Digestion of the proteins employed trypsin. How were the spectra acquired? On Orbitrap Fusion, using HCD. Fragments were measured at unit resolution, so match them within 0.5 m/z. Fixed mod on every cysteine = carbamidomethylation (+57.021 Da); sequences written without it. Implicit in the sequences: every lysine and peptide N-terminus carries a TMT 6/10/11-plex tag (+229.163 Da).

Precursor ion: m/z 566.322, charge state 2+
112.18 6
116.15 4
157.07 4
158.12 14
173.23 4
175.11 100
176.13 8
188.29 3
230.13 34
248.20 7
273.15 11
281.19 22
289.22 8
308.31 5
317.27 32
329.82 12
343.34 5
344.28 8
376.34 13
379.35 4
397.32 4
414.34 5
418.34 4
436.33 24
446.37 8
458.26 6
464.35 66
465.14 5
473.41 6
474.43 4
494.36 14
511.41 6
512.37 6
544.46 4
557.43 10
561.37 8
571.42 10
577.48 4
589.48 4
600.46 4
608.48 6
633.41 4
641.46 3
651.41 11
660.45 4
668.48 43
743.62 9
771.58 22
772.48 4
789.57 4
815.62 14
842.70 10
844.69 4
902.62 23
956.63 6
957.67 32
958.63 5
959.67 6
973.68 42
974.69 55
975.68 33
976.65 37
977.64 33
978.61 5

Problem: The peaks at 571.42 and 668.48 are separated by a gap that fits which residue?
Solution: gap=97.06; residue=proline (P); residue mass=97.05

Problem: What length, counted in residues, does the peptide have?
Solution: Number of residues: 8.

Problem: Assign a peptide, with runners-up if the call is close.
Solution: SFPPLADR (firm)

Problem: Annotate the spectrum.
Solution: y1-NH3 at 158.12; y1 at 175.11; y2-NH3 at 273.15; a1 at 289.22; b1 at 317.27; y3-H2O at 343.34; y3-NH3 at 344.28; a2 at 436.33; b2-H2O at 446.37; b2 at 464.35; prec-H2O 2+ at 557.43; b3 at 561.37; y5 at 571.42; y6-NH3 at 651.41; y6 at 668.48; b5 at 771.58; b5 isotope at 772.48; y7 at 815.62; b6 at 842.70; b7 at 957.67; b7 isotope at 958.63

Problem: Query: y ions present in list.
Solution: y1, y5, y6 and y7.

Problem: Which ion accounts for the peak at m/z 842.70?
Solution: The annotation at m/z 842.70 is b6, which stands for the first 6 residues (SFPPLA), charge 1+.